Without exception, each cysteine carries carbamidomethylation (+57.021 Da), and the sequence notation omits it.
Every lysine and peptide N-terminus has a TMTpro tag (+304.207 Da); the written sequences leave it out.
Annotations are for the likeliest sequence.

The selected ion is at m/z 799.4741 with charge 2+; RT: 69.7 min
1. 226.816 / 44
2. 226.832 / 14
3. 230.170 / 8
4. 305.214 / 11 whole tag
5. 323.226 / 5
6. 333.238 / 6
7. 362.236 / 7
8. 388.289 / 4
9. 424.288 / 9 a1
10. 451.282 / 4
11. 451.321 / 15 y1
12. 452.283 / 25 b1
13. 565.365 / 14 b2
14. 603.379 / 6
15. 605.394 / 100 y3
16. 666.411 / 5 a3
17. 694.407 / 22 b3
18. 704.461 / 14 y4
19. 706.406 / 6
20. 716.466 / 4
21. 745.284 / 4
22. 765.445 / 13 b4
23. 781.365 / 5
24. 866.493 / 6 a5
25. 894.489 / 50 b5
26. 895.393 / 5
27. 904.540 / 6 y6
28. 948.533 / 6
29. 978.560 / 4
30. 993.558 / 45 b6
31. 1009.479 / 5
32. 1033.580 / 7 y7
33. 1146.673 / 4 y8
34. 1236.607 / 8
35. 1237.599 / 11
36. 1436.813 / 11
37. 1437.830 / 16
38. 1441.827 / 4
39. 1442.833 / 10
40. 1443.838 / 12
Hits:
- FIEAEVPGK | confident, 99%
Theoretical neutral mass: 1596.9372 Da
Precursor mass error: -2.2 ppm
Bonds covered: 7 of 8
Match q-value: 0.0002
Measured neutral mass: 1596.934 Da

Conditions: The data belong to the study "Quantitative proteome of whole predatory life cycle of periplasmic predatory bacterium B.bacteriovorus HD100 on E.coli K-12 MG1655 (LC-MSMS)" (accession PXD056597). The sample material stems from Bdellovibrio bacteriovorus HD100. Digestion was done with trypsin. The instrument was Orbitrap Fusion Lumos.